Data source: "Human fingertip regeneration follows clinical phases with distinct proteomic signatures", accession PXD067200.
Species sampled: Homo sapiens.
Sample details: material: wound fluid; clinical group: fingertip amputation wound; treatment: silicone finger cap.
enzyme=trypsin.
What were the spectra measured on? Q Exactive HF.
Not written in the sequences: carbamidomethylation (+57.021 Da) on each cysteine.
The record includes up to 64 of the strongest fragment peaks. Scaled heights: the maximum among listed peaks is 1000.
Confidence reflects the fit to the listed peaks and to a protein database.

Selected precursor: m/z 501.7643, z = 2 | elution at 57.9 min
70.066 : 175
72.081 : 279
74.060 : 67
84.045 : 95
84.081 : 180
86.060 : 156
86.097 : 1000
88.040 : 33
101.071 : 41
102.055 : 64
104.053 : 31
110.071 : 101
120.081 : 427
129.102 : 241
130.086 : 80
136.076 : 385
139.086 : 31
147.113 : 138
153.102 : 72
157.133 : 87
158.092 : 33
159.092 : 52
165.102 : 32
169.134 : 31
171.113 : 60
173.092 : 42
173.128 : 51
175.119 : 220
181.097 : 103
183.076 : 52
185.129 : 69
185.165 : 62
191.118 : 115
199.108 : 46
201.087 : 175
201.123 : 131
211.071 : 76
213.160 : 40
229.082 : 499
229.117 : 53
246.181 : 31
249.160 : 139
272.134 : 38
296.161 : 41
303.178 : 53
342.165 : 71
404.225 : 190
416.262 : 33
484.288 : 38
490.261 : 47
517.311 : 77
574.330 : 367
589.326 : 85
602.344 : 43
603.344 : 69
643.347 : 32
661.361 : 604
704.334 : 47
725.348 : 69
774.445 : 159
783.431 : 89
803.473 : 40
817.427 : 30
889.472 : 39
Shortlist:
1. (+42.01)-ADLSGITGAR | strong, 85%
Elemental formula: C41H71N13O16 | Error: -0.1 ppm | Intensity explained: 51% | From protein: Alpha-1-antichymotrypsin (SERPINA3, P01011) | Protein's organism: Homo sapiens | Order not fixed by the main ion series: G8-A9
Marked peaks: imm. T 74.060, a1 86.060, imm. L/I 86.097, imm. D 88.040, y1-NH3 158.092, internal GI 171.113, internal LS-CO 173.128, y1 175.119, a2 201.087, internal LS 201.123, b2-H2O 211.071, b2 229.082, internal DL 229.117, y3 303.178, b3 342.165, y4 404.225, y5 517.311, y6 574.330, y7-H2O 643.347, y7 661.361, y8 774.445, y9 889.472